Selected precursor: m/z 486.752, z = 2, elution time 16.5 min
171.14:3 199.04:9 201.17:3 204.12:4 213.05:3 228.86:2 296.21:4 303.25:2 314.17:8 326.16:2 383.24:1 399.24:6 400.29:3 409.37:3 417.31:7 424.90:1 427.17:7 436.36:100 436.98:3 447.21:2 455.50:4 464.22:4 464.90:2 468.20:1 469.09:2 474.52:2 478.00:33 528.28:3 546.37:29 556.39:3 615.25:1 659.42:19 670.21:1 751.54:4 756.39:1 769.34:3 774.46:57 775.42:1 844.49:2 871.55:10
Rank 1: TPDIENVGK
Estimated probability: 0.99
Runners-up: none
Monoisotopic mass: 971.4924 Da | Explained intensity: 86% | Bonds covered: 7 of 8 | Protein: Alanine--tRNA ligase (alaS, A0ABY6HCI4) | Observed mass: 971.489 Da
Ion assignments: 171.14 = a2, 199.04 = b2, 204.12 = y2, 296.21 = b3-H2O, 303.25 = y3, 314.17 = b3, 409.37 = b4-H2O, 417.31 = y4, 427.17 = b4, 436.36 = y8 2+, 478.00 = parent-H2O 2+, 546.37 = y5, 556.39 = b5, 659.42 = y6, 751.54 = b7-H2O, 769.34 = b7, 774.46 = y7, 775.42 = y7 isotope, 871.55 = y8

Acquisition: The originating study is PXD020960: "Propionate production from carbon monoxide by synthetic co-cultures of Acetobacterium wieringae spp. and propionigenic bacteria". The study's record names Acetobacterium wieringae and Anaerotignum neopropionicum DSM 3847. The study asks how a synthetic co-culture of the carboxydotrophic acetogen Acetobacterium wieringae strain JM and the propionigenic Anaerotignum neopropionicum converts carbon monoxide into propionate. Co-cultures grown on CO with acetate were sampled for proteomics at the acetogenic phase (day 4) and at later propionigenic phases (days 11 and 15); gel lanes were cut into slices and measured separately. The sample: strain: Acetobacterium wieringae strain JM + Anaerotignum neopropionicum DSM 3847; material: cell pellet; treatment: carbon monoxide with 20 mM acetate; medium: basal medium with 1 mM formate, 0.1 g/L yeast extract, 20 mM acetate, CO/N2/CO2 (50:30:20) headspace; time: day 4; extract: SDS lysate, in-gel trypsin digest; fraction: gel slice 1. Proteins were subjected to digestion with trypsin. Spectra were recorded on LTQ Orbitrap using CID fragmentation. Fragment masses are of low resolution, good to about 0.5 m/z.